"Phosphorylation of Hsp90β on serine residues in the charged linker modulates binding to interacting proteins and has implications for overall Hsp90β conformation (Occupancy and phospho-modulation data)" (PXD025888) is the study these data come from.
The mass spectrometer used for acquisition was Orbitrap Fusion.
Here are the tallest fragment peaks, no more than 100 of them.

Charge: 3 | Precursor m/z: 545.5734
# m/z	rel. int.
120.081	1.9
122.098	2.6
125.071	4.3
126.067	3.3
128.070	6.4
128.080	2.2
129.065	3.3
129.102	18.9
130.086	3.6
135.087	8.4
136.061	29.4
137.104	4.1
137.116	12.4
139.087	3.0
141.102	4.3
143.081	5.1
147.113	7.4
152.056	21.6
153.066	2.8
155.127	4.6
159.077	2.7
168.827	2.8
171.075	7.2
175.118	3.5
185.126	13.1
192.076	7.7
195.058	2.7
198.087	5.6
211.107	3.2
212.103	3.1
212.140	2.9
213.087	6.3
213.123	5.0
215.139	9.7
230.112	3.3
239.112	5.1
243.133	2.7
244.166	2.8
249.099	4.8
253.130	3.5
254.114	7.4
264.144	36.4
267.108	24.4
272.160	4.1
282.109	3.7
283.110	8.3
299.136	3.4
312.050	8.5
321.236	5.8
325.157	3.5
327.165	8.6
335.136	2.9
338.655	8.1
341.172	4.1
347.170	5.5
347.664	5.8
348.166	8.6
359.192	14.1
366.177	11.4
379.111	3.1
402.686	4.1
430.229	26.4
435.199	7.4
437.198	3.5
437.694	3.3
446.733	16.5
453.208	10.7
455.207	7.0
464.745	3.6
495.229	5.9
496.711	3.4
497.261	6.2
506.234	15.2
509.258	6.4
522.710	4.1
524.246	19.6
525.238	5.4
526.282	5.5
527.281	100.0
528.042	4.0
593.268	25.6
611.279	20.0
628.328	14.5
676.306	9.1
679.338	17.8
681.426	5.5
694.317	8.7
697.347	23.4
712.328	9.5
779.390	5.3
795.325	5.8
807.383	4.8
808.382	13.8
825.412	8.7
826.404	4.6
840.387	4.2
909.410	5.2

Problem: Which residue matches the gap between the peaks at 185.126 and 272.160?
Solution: They sit 87.034 apart, and that matches serine (S) (residue mass 87.032).

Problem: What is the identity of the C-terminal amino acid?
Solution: Arginine, written R.

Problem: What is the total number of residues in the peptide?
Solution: The peptide has 15 residues.

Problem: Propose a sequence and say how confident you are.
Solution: HEVSASTQS(ph)TPASSR(+10)
Assignment confidence: 99%

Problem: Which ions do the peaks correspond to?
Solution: 185.126 (y1 +R(+10)) | 272.160 (y2 +S) | 359.192 (y3 +S) | 430.229 (y4 +A) | 527.281 (y5 +P) | 264.144 (y5^2) | 628.328 (y6 +T) | 795.325 (y7 +S(ph)) | 267.108 (b2 +HE) | 366.177 (b3 +V) | 453.208 (b4 +S) | 524.246 (b5 +A) | 611.279 (b6 +S) | 712.328 (b7 +T) | 840.387 (b8 +Q) | 128.070 (y2-17^2) | 697.347 (y7-98) | 825.412 (y8-98) | 249.099 (b2-18) | 348.166 (b3-18) | 435.199 (b4-18) | 506.234 (b5-18) | 593.268 (b6-18) | 694.317 (b7-18) | 347.664 (b7-18^2) | 909.410 (b9-98) | 455.207 (b9-98^2) | 239.112 (a2) | 159.077 (int. SA) | 212.103 (int. TQ-18) | 230.112 (int. TQ) | 826.404 (y8-98 iso1)

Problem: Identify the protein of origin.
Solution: Spectrin beta chain, non-erythrocytic 1 (SPTBN1, Q01082), residues 2311 to 2325.

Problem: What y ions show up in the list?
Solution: y1, y2, y3, y4, y5, y6 and y7.

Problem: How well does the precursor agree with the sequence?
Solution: Calculated m/z 545.5730 implies an error of +0.7 ppm.

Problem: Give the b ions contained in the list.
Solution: b2, b3, b4, b5, b6, b7 and b8.